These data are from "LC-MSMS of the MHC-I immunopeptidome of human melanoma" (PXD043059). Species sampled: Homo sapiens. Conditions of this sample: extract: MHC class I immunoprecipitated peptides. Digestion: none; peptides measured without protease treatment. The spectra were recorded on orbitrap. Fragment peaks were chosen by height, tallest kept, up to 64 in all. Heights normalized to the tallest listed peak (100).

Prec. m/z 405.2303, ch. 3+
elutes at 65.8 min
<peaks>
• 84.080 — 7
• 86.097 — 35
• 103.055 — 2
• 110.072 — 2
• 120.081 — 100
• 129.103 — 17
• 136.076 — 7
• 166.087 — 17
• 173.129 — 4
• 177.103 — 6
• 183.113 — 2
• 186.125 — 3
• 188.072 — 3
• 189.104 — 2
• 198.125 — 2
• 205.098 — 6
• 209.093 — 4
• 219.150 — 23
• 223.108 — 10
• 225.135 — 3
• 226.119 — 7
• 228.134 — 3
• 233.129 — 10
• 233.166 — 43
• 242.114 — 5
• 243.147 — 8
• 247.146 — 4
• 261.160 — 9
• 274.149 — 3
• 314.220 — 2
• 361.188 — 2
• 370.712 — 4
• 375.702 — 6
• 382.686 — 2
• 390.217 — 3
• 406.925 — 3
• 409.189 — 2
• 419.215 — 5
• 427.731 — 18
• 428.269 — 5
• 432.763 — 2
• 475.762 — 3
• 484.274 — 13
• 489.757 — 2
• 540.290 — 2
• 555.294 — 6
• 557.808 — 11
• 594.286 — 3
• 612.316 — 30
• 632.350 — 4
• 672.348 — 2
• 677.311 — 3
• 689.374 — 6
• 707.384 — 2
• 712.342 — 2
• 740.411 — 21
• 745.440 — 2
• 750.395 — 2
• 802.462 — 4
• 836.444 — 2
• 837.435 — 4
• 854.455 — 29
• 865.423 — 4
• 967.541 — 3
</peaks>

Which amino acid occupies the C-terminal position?
Phenylalanine (F)

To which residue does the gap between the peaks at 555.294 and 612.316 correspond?
Here the gap is 57.022, a match for glycine (G) with its residue mass of 57.021.

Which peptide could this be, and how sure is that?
{"VFINKGKGFGF": "99%"}

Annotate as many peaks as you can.
120.081 (immonium F), 233.166 (internal FI-28), 86.097 (immonium L/I), 612.316 (y6), 854.455 (y8), 219.150 (a2), 740.411 (y7), 427.731 (y8(2+)), 166.087 (y1), 484.274 (y9(2+)), 557.808 (y10(2+)), 223.108 (y2), 261.160 (internal FI), 243.147 (internal NK), 84.080 (immonium K-17), 555.294 (y5), 205.098 (y2-18), 419.215 (y8-17(2+)), 370.712 (y7(2+)), 247.146 (b2), 837.435 (y8-17), 390.217 (internal GKGF), 475.762 (y9-17(2+)), 967.541 (y9), 228.134 (internal IN), 186.125 (internal KG), 409.189 (y4-18), 314.220 (internal KGK)

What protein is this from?
Splicing factor, proline- and glutamine-rich (SFPQ, P23246), residues 326 to 336.

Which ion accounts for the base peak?
m/z 120.081 is immonium F: the immonium ion of phenylalanine.

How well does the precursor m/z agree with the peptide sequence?
Calculated m/z: 405.2291; error: +2.9 ppm.